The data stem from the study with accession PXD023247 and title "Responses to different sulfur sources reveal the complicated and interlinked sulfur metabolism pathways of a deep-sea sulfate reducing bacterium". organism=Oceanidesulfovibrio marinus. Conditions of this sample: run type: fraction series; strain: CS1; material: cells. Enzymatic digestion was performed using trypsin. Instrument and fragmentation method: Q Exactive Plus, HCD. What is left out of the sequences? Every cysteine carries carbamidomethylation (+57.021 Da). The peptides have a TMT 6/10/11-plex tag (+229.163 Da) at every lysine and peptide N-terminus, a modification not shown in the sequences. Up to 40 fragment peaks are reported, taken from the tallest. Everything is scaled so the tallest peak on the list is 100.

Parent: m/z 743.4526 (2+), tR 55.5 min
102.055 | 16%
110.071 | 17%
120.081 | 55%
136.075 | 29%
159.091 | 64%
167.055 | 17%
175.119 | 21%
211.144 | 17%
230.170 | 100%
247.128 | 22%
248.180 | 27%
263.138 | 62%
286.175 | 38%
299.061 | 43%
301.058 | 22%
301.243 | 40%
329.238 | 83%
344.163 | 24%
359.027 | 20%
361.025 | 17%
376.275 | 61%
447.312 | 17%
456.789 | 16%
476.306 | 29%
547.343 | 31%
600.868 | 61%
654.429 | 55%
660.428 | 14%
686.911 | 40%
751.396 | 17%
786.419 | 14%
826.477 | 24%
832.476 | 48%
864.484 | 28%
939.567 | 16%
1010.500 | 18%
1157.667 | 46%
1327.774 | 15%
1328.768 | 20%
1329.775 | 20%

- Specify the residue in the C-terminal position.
  Leucine or isoleucine [L/I].

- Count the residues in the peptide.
  Peptide length = 12 residues.

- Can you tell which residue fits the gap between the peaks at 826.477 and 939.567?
  The residue matching the gap of 113.090 is leucine or isoleucine (L/I), residue mass 113.084.

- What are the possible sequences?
  VFAIGDIVRPGL (very strong)

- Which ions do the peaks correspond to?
  120.081 (immonium F), 230.170 (tag ion), 286.175 (y3), 301.243 (a1), 329.238 (b1), 476.306 (b2), 547.343 (b3), 600.868 (b9(2+)), 654.429 (y6), 660.428 (b4), 826.477 (y8), 832.476 (b6), 939.567 (y9), 1157.667 (y11)

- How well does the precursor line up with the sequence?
  Theoretical m/z 743.4532; mass error -0.8 ppm.